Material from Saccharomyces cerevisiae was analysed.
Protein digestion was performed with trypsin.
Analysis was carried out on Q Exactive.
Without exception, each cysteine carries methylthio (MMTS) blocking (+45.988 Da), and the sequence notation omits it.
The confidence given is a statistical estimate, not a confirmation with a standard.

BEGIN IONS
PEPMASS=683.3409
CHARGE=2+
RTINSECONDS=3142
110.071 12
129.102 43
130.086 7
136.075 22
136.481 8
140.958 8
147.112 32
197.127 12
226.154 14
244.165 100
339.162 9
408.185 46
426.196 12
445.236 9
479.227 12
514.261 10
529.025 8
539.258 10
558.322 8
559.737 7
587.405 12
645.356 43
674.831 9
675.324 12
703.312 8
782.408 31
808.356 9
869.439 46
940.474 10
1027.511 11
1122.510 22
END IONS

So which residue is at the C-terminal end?
That is lysine (K).

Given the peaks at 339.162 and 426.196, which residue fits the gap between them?
The match is serine (S): gap 87.034, residue mass 87.032.

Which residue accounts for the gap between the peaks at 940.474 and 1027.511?
It works out to 87.037, which fits serine (S) (residue mass 87.032).

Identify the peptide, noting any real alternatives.
[Gln->pyro-Glu]-QINSASHSLSNPK
How sure: confident
Close rivals: nothing close

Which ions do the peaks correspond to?
immonium H 110.071
y1-H2O 129.102
y1-NH3 130.086
y1 147.112
a2 197.127
y2-H2O 226.154
y2 244.165
b3 339.162
b4-H2O 408.185
b4 426.196
y4 445.236
b5-H2O 479.227
y10++ 514.261
y5 558.322
y6 645.356
parent-NH3++ 674.831
b7-H2O 703.312
y7 782.408
b8 808.356
y8 869.439
y9 940.474
y10 1027.511
b11 1122.510